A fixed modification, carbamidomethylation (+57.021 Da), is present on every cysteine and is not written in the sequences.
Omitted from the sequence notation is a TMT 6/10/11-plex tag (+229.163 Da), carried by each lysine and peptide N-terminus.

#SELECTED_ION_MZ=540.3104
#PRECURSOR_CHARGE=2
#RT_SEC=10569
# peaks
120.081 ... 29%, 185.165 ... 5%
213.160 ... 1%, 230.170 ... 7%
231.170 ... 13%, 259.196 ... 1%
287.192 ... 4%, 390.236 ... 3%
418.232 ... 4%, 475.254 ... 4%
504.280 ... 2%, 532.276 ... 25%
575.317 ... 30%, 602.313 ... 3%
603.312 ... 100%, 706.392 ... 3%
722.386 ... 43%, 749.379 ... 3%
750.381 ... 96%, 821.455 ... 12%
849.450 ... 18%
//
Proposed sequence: GMGGAFVLV - 99%
PTMs: only the fixed ones
Calculated monoisotopic mass: 1078.6048 Da
Backbone bonds with an ion: 7 of 8
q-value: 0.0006
Precursor neutral mass: 1078.606 Da
Termini: one end was not made by the enzyme
Order not fixed by the main ion series: L8-V9
Interpreted peaks:
231.170 → y2 +LV
287.192 → b1 +G
418.232 → b2 +M
475.254 → b3 +G
532.276 → b4 +G
603.312 → b5 +A
750.381 → b6 +F
849.450 → b7 +V
213.160 → y2-H2O
259.196 → a1
390.236 → a2
504.280 → a4
575.317 → a5
722.386 → a6
821.455 → a7
120.081 → immonium F
230.170 → cleaved tag

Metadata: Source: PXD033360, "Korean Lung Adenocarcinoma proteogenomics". The material is from Homo sapiens. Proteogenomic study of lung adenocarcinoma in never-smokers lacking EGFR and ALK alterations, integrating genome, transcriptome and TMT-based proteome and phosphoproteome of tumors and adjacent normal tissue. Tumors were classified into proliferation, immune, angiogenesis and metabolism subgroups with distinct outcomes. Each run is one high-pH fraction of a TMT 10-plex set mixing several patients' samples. The digesting enzyme was trypsin. The spectra come from Q Exactive, and fragmentation was by HCD.